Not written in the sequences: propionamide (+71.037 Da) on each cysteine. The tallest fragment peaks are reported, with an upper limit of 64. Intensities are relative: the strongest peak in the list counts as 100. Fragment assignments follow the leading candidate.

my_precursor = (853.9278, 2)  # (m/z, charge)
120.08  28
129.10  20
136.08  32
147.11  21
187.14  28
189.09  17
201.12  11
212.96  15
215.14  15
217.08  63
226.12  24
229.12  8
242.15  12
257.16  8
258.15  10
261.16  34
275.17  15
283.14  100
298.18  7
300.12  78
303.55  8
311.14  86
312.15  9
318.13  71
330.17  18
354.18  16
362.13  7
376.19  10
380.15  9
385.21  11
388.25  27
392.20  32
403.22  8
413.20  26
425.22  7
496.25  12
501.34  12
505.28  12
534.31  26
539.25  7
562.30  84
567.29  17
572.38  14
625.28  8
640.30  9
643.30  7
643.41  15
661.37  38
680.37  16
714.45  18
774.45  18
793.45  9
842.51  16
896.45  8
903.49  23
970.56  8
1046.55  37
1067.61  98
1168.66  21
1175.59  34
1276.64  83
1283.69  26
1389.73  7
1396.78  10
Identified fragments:
147.11	y1
261.16	y2
392.20	y3
505.28	y4
562.30	y5
661.37	y6
774.45	y7
903.49	y8
1046.55	y9
1175.59	y10
1276.64	y11
1389.73	y12
217.08	b2
318.13	b3
129.10	y1-H2O
300.12	b3-H2O
413.20	b4-H2O
189.09	a2
187.14	internal TI-CO
215.14	internal TI
Call: SETITEE[Methyl]ELVGLMNK
Confidence in the match: 85%
Runners-up: another sequence or form, 15%
Elemental formula: C72H123N17O28S; Calculated monoisotopic mass: 1705.8444 Da; Bonds covered: 13 of 14; Measured neutral mass: 1705.841 Da

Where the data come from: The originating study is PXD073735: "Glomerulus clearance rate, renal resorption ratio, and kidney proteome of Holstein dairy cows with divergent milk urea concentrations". Species: Bos taurus. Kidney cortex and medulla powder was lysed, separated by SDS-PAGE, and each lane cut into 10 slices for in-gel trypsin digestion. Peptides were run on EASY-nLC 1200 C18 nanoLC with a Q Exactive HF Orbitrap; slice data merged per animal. Sample conditions: strain: German Holstein; material: kidney cortex and medulla; medium: total mixed ration, 15% crude protein. The protease here was trypsin. What were the spectra measured on? Q Exactive HF.